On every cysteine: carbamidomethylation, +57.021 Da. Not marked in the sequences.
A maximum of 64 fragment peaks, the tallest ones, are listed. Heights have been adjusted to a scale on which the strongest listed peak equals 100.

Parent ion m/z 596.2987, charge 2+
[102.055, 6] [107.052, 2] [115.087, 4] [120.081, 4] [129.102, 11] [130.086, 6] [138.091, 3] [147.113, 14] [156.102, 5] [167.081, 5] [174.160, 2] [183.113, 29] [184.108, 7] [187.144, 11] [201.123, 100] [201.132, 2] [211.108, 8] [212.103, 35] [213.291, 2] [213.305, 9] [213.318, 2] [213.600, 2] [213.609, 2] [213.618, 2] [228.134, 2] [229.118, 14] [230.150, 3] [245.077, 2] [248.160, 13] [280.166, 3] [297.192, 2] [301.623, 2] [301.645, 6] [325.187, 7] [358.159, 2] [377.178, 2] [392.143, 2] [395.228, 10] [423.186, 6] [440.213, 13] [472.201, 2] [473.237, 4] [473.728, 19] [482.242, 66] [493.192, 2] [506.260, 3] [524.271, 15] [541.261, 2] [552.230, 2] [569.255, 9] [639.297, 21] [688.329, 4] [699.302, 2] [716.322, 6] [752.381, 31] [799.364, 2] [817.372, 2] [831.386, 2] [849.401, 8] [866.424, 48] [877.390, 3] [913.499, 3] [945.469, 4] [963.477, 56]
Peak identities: 147.113 is y1 +K; 248.160 is y2 +T; 395.228 is y3 +F; 524.271 is y4 +E; 639.297 is y5 +D; 752.381 is y6 +L; 866.424 is y7 +N; 963.477 is y8 +P; 482.242 is y8²⁺; 229.118 is b2 +EV; 440.213 is b4 +PN; 129.102 is y1-H2O; 130.086 is y1-NH3; 230.150 is y2-H2O; 506.260 is y4-H2O; 849.401 is y7-NH3; 945.469 is y8-H2O; 473.237 is y8-H2O²⁺; 473.728 is y8-NH3²⁺; 211.108 is b2-H2O; 423.186 is b4-NH3; 102.055 is a1; 201.123 is a2; 184.108 is int. PN-CO; 212.103 is int. PN; 228.134 is int. NL; 245.077 is int. DE; 325.187 is int. PNL; 358.159 is int. LDE; 392.143 is int. DEF; 472.201 is int. NLDE; 493.192 is int. DEFT; 569.255 is int. PNLDE; 716.322 is int. PNLDEF; 120.081 is immonium F
Best match: EVPNLDEFTK
ID confidence: almost certain
Modifications: none
Molecular formula: C53H82N12O19
Theoretical neutral mass: 1190.5819 Da
Protein's organism: Xenopus laevis
Stretches of unproven order: E1-V2

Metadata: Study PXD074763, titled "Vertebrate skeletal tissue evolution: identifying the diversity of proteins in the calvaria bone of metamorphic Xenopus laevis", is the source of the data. Material from Xenopus laevis was analysed. The study characterises the protein composition of calvaria (frontoparietal) bone from metamorphic Xenopus laevis tadpoles, to compare variation between sister proteins produced by gene duplication. Bone matrix proteins were extracted sequentially with guanidine (E1) and then EDTA (E2) and analysed by shotgun proteomics. Stage NF60 calvaria cleaned with collagenase/trypsin and dried, chondroitinase-treated, then extracted sequentially with 4 M guanidine (E1) and 0.5 M EDTA (E2). SP3 cleanup and trypsin digestion, reversed-phase nanoLC on UltiMate 3000 with Q Exactive HF-X, HCD. Conditions of this sample: material: calvaria bone (frontoparietal); time: stage NF60 (metamorphic tadpole). The digestion used trypsin. For these measurements the instrument was Q Exactive HF-X and fragmentation was done by HCD.